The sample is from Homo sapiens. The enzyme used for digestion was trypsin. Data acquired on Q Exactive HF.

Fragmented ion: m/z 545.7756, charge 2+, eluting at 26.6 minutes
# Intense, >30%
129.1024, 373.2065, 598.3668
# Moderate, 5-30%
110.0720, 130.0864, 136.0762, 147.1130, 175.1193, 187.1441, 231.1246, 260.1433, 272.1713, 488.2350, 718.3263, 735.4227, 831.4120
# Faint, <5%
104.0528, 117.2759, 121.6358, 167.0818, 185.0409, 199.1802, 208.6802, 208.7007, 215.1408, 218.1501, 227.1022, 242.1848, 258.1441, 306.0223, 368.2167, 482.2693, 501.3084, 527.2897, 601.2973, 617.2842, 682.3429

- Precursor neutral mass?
  1089.537 Da = 2 × (m/z − 1.00728).

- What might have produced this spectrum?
  MKLTEDPEK
Confidence in the match: 99%
Close rivals: nothing close

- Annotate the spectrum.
  104.0528 (imm M) | 129.1024 (y1-H2O) | 130.0864 (y1-NH3) | 147.1130 (y1) | 258.1441 (y2-H2O) | 260.1433 (b2) | 373.2065 (y3) | 488.2350 (y4) | 617.2842 (y5) | 718.3263 (y6) | 831.4120 (y7)

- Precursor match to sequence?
  The error is -0.9 ppm relative to the theoretical m/z of 545.7761.

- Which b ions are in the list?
  b2.

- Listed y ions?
  y1, y3, y4, y5, y6 and y7.

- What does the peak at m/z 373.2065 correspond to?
  m/z 373.2065 is y3: the last 3 residues (PEK), charge 1+.